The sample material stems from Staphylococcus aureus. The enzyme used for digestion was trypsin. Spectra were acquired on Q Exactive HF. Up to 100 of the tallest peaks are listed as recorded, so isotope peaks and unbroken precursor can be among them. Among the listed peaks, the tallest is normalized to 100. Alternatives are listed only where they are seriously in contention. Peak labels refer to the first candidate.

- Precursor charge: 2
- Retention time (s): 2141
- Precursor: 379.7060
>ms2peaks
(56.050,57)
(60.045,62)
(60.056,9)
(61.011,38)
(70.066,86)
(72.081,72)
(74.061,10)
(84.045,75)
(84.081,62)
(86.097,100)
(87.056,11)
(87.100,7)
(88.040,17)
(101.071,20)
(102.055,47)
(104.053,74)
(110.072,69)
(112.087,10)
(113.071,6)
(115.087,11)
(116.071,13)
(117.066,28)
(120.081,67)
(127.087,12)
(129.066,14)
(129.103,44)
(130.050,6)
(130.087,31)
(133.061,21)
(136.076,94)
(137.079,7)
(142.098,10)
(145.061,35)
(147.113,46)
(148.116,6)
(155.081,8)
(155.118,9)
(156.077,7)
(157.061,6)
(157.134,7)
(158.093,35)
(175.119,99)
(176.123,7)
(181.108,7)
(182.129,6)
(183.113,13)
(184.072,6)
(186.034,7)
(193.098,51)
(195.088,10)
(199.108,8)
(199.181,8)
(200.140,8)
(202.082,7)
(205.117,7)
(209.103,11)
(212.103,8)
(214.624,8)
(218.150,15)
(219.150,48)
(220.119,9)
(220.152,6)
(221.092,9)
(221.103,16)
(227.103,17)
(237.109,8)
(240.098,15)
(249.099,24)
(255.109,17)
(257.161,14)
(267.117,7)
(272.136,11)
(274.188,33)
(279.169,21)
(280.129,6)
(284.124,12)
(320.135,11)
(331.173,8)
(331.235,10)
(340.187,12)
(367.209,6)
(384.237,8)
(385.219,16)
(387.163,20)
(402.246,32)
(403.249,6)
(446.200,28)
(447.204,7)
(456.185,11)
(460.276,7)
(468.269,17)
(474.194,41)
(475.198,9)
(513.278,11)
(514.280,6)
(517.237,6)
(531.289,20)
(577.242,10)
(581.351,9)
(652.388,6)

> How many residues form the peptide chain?
It contains 8 residues.

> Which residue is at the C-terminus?
K (lysine).

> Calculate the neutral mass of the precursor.
First m/z − 1.00728, then × 2: 757.397 Da.

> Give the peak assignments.
147.113 y1 +K | 218.150 y2 +A | 331.235 y3 +L | 460.276 y4 +E | 279.169 y5^2+ +P | 145.061 b2 +SG | 202.082 b3 +G | 129.103 y1-18 | 130.087 y1-17 | 200.140 y2-18 | 184.072 b3-18 | 60.045 a1 | 117.066 a2 | 212.103 internal-GGP | 284.124 internal-GPE | 340.187 internal-PEL | 70.066 immonium P | 84.045 immonium E-18 | 84.081 immonium K-17 | 86.097 immonium L/I | 102.055 immonium E | 87.100 immonium L/I iso1 | 148.116 y1 iso1

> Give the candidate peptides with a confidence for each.
SGGPELAK
Conf.: 99%

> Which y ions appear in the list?
y1, y2, y3, y4 and y5.